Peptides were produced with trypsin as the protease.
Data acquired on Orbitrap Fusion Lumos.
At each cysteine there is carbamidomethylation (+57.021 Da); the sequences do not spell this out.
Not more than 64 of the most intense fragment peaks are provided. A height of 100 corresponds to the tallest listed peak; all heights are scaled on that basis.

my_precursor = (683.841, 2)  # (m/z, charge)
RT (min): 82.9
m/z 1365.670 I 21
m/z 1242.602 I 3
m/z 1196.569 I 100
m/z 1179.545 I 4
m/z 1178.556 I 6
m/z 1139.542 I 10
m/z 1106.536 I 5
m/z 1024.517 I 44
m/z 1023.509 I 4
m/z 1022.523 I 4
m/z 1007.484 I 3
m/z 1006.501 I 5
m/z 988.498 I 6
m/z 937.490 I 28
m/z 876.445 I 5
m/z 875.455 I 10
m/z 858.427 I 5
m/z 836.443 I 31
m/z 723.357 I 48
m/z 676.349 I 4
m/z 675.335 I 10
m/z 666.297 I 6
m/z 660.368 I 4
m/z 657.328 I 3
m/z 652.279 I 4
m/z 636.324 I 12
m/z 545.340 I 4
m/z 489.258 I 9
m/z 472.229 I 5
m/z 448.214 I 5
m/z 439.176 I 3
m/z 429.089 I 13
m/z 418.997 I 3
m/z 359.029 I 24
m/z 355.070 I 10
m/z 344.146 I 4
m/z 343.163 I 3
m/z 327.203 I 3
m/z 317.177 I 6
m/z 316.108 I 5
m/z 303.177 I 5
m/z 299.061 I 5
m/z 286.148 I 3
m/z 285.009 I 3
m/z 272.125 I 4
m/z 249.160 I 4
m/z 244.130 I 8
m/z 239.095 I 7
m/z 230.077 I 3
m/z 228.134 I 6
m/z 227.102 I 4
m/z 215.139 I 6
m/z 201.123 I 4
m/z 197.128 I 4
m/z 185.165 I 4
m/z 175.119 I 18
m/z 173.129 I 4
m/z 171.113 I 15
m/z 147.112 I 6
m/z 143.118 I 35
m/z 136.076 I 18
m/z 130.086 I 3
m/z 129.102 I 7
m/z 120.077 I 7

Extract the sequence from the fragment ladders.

Neutral mass 1365.667 Da (precursor m/z 683.841, 2+).

y ladder from the C-terminus, baseline water + proton = 19.018:
y1 175.119: +156.101 = R
y2 303.177: +128.058 = Q
y3 489.258: +186.081 = W
y4 636.324: +147.066 = F
y5 723.357: +87.033 = S
y6 836.443: +113.086 = L/I
y7 937.490: +101.047 = T
y8 1024.517: +87.027 = S
y9 1139.542: +115.025 = D
y10 1196.569: +57.027 = G
From the last y ion up to MH+: 170.11 = a mass that would fit A + V, or G + L/I

Reading from the N-terminal end, the b series starts at a proton (1.007):
b2 171.113: +170.106 = a mass that would fit A + V, or G + L/I
b3 228.134: +57.021 = G
b4 343.163: +115.029 = D

Putting the steps together: (170.106 Da)GDSTLSFWQR. This is not a full sequence. Any L could be I.

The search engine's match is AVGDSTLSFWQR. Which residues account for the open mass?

170.106 Da is AV, whose residues add up to 170.106.
The peptide's calculated mass is 1365.668 Da.

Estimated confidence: 99%
Ions assigned: 143.118 (a2), 171.113 (b2), 173.129 (int. LS-CO), 175.119 (y1), 197.128 (int. TL-H2O), 201.123 (int. LS), 215.139 (int. TL), 228.134 (b3), 272.125 (int. VGD), 286.148 (y2-NH3), 303.177 (y2), 343.163 (b4), 472.229 (y3-NH3), 489.258 (y3), 636.324 (y4), 723.357 (y5), 836.443 (y6), 937.490 (y7), 1006.501 (y8-H2O), 1024.517 (y8), 1139.542 (y9), 1178.556 (y10-H2O), 1179.545 (y10-NH3), 1196.569 (y10)